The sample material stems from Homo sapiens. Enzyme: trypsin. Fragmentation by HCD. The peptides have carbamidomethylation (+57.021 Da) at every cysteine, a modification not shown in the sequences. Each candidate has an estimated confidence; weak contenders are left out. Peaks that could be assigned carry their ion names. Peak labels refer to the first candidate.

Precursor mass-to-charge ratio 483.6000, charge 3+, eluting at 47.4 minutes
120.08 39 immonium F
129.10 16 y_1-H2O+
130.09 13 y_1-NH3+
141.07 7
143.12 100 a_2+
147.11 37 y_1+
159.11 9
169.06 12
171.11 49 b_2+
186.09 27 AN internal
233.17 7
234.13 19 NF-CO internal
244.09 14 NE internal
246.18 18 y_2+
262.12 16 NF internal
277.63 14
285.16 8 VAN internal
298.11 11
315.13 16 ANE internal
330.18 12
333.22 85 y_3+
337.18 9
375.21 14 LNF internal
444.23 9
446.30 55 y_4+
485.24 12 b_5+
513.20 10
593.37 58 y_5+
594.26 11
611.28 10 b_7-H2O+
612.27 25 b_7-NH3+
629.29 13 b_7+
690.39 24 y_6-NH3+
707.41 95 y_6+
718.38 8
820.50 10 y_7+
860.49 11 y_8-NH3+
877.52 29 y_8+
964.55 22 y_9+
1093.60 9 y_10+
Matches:
1) AVANESGLNFISVK (confidence 99%)
Calculated monoisotopic mass: 1447.7671 Da | Share of listed intensity explained: 88% | Backbone bonds with an ion: 11 of 13 | Protein match: Nuclear valosin-containing protein-like (NVL, O15381) | Position in protein: 634-647 | Protein's organism: Homo sapiens | Precursor neutral mass: 1447.778 Da | Order not fixed by the main ion series: A1-V2, A3-N4